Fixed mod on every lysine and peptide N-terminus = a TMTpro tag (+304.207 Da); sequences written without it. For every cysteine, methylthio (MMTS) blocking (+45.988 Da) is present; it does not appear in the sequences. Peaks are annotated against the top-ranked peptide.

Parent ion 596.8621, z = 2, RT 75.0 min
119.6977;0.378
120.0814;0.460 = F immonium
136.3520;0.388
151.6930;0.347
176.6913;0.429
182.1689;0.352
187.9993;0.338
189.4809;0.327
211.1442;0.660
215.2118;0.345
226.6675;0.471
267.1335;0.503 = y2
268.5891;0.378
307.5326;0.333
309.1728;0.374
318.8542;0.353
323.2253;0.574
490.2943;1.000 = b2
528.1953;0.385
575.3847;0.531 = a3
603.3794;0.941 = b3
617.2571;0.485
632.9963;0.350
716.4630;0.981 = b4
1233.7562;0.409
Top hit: QGLLPLTF
ID confidence: 98%
Modifications: only the fixed ones
Theoretical neutral mass: 1191.7188 Da
Precursor error: -7.7 ppm
Intensity explained: 37%
Measured neutral mass: 1191.710 Da
Residues whose order the peaks leave open: Q1-G2, P5-L6, T7-F8

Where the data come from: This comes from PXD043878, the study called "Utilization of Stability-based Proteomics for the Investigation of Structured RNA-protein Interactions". The biological source of the sample is Homo sapiens. The sample: strain: LNCaP; material: nuclear lysate. Protease used: trypsin. Tandem mass spectra were obtained on Orbitrap Exploris 480 by means of HCD fragmentation.